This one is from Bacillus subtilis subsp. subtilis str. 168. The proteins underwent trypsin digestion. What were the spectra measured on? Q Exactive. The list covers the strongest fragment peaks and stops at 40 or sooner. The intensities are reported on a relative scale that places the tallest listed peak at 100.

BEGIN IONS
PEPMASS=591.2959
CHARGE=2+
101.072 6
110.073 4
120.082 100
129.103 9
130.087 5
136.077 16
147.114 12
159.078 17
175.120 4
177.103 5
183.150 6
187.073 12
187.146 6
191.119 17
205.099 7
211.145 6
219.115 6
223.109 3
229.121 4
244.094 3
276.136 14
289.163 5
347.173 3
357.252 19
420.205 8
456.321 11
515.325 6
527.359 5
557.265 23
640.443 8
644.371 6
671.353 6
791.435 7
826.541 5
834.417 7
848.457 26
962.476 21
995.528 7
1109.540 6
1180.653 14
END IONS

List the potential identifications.
1. DAFGFEGTPIK (secure)

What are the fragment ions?
y1 147.11, y3 357.25, y5 515.33, y6 644.37, y7 791.44, y8 848.46, y9 995.53, b2 187.07, y1-H2O 129.10, y1-NH3 130.09, a2 159.08, internal-FG-CO 177.10, internal-PI-CO 183.15, internal-AF-CO 191.12, internal-FG 205.10, internal-PI 211.15, internal-AF 219.12, internal-AFG 276.14, imm. F 120.08